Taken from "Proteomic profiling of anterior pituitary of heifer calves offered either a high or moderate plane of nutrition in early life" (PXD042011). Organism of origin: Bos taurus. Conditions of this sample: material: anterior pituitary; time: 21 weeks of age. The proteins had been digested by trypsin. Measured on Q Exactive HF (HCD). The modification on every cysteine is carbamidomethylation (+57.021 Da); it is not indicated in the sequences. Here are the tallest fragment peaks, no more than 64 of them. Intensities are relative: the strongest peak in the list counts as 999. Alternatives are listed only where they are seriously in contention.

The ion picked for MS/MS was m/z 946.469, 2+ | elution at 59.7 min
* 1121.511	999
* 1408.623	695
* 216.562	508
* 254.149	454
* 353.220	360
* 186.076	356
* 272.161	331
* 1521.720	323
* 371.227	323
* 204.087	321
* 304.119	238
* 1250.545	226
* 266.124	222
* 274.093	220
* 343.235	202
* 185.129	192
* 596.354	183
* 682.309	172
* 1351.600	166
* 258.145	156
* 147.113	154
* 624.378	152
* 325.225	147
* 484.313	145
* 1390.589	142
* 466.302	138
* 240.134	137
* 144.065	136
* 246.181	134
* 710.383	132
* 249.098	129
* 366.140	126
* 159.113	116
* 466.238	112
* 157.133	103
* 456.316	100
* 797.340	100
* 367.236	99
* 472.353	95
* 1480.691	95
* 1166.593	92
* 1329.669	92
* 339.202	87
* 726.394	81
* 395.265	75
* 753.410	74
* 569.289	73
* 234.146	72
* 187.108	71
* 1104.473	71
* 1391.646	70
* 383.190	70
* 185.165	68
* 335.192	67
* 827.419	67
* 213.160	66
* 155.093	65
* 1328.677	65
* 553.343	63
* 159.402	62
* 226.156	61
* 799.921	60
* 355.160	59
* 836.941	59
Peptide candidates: {"LASVLGTEPNLDSEMTSK": "99%"}
Chemical formula: C79H134N20O31S
Monoisotopic mass: 1890.9245 Da
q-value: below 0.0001
Source protein: Dipeptidyl peptidase 3 (DPP3, A0AAA9T7D8)
Order taken from the database: L1-A2, P9-L11, S13-E14
Peaks accounted for:
* 1121.511	999 y10
* 1408.623	695 y13
* 216.562	508 ?
* 254.149	454 b3-H2O
* 353.220	360 b4-H2O
* 186.076	356 ?
* 272.161	331 b3
* 1521.720	323 y14
* 371.227	323 b4
* 204.087	321 ?
* 304.119	238 ?
* 1250.545	226 y11
* 266.124	222 ?
* 274.093	220 ?
* 343.235	202 a4
* 185.129	192 b2
* 596.354	183 ?
* 682.309	172 y6
* 1351.600	166 y12
* 258.145	156 int. ASV
* 147.113	154 y1
* 624.378	152 b7-H2O
* 325.225	147 ?
* 484.313	145 b5
* 1390.589	142 y13-H2O
* 466.302	138 b5-H2O
* 240.134	137 int. ASV-H2O
* 144.065	136 ?
* 246.181	134 ?
* 710.383	132 ?
* 249.098	129 ?
* 366.140	126 ?
* 159.113	116 int. SV-CO
* 466.238	112 y4
* 157.133	103 a2
* 456.316	100 a5
* 797.340	100 y7
* 367.236	99 ?
* 472.353	95 ?
* 1480.691	95 ?
* 1166.593	92 ?
* 1329.669	92 ?
* 339.202	87 ?
* 726.394	81 ?
* 395.265	75 ?
* 753.410	74 b8-H2O
* 569.289	73 ?
* 234.146	72 y2
* 187.108	71 int. SV
* 1104.473	71 y10-NH3
* 1391.646	70 ?
* 383.190	70 ?
* 185.165	68 int. VL-CO
* 335.192	67 y3
* 827.419	67 ?
* 213.160	66 int. VL
* 155.093	65 ?
* 1328.677	65 ?
* 553.343	63 ?
* 159.402	62 ?
* 226.156	61 ?
* 799.921	60 ?
* 355.160	59 ?
* 836.941	59 ?